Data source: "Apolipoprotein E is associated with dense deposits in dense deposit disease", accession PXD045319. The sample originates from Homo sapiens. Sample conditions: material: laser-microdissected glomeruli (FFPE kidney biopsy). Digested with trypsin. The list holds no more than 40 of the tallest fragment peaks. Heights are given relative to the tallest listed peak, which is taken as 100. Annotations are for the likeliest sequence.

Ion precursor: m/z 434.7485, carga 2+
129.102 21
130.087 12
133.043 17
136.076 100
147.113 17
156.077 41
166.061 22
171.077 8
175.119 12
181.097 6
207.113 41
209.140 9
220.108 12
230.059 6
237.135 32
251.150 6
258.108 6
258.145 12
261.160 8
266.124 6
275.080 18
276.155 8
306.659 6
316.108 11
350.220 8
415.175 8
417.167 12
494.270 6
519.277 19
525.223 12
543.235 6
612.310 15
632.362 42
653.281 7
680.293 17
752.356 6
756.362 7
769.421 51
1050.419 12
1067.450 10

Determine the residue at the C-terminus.
K, that is, lysine.

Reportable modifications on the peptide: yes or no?
No.

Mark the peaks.
129.102	y1-H2O
130.087	y1-NH3
147.113	y1
209.140	a2
237.135	b2
258.145	y2-H2O
276.155	y2
350.220	b3
494.270	b5
519.277	y5
632.362	y6
769.421	y7

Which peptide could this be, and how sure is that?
{"VHLGSVEK": "99%"}

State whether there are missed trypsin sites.
No missed sites.

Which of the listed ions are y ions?
y1, y2, y5, y6 and y7.

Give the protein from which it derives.
Nephrin (NPHS1, O60500), residues 497 to 504.